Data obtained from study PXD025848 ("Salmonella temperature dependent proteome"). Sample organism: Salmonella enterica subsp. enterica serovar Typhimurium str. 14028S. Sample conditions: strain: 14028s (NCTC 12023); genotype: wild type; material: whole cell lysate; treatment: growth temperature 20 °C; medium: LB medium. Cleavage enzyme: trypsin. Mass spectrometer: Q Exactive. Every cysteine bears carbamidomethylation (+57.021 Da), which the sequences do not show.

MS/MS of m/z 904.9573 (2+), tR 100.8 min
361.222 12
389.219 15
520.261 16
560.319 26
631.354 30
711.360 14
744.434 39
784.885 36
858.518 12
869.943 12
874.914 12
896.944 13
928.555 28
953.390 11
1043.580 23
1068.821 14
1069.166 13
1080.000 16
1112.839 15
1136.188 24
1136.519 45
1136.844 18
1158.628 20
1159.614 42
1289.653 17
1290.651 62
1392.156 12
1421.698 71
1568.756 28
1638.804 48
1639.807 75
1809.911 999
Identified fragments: a4 (361.222); b4 (389.219); b5 (520.261); y5 (560.319); y6 (631.354); y7 (744.434); y9 (928.555); y10 (1043.580); y11 (1158.628); y12 (1289.653); y15 (1638.804); y15 isotope (1639.807)
Best match: AVAFMMDDALLAGERAK
Confidence in the match: 0.90
Chemical formula: C78H129N21O24S2; Calculated monoisotopic mass: 1807.8961 Da; Precursor mass error: +2.2 ppm; Precursor neutral mass: 1807.900 Da; Order not shown by the fragments: A1-V2, A3-F4, A9-L10, G13-K17